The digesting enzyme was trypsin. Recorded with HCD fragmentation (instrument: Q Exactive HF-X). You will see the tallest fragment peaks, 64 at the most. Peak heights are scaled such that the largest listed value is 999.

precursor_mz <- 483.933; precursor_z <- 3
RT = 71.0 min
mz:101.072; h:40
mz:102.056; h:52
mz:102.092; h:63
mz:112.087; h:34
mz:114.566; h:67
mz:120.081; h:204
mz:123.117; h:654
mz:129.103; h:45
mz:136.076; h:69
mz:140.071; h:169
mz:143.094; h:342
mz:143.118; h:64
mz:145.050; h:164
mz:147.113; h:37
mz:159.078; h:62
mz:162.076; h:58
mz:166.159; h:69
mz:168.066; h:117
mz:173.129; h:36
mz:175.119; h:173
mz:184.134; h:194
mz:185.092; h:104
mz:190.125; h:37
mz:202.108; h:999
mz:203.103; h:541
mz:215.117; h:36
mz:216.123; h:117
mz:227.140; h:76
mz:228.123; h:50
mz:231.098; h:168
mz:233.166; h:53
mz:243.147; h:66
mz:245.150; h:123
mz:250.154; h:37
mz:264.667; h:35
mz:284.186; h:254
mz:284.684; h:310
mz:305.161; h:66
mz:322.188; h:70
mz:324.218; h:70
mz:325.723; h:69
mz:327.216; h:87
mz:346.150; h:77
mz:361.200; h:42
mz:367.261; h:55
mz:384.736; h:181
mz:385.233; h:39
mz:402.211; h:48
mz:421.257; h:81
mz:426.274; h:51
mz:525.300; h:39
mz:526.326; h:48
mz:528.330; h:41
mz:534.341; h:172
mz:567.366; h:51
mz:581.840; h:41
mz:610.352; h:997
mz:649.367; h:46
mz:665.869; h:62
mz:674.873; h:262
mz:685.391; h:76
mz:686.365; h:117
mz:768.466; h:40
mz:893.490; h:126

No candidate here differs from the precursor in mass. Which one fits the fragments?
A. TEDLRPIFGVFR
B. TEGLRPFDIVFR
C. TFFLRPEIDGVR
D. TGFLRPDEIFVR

B, TEGLRPFDIVFR. Matches among the b and y ions: 6 for A, 11 for B, 2 for C and 5 for D.

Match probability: 99%
Fragment ions: [(102.056, "E immonium"), (112.087, "R-17 immonium"), (120.081, "F immonium"), (175.119, "y1"), (203.103, "a2"), (231.098, "b2"), (305.161, "y2-17"), (322.188, "y2"), (327.216, "internal GLR"), (421.257, "y3"), (525.300, "y8^2"), (534.341, "y4"), (581.840, "y9^2"), (610.352, "y10^2"), (649.367, "y5"), (665.869, "y11-18^2"), (674.873, "y11^2"), (893.490, "y7")]